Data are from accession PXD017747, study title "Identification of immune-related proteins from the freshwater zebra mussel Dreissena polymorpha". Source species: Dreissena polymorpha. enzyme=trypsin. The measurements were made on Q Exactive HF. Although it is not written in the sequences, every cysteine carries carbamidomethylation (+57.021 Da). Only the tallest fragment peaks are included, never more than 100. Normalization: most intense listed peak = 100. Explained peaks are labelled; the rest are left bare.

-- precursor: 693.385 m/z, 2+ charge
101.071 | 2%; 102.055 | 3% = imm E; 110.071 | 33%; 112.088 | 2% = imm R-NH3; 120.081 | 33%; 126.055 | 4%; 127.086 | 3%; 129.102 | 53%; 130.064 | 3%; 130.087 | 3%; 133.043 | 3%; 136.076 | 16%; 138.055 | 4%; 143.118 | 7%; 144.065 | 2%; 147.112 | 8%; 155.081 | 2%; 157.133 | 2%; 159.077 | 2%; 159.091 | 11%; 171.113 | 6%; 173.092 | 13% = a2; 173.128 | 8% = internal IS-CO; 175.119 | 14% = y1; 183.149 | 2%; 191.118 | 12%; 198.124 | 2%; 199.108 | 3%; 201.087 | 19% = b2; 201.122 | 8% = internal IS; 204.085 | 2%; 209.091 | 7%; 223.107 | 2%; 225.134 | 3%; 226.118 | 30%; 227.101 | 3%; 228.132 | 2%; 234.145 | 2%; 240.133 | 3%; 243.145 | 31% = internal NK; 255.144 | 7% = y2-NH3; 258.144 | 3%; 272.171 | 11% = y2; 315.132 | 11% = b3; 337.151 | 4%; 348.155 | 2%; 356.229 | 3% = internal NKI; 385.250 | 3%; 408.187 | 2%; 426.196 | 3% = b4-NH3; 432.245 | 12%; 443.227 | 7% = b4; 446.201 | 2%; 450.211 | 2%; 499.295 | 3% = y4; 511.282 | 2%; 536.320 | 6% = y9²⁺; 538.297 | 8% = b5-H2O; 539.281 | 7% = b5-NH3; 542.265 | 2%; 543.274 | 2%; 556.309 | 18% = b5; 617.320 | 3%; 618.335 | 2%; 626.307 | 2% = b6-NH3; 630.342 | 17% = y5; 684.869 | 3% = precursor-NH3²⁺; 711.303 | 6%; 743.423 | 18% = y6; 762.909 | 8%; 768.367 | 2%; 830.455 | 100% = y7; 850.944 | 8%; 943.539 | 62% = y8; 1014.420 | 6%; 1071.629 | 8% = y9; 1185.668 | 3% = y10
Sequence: AENKISIMNLPR
P(correct): 0.99
Not ruled out: none in contention
Mods: none; Calculated monoisotopic mass: 1384.7497 Da; Bond coverage: 9 of 11; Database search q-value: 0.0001; From protein: Aminopeptidase (DPMN_193970, A0A9D3Y1E4); Position in protein: 281-292; Measured neutral mass: 1384.755 Da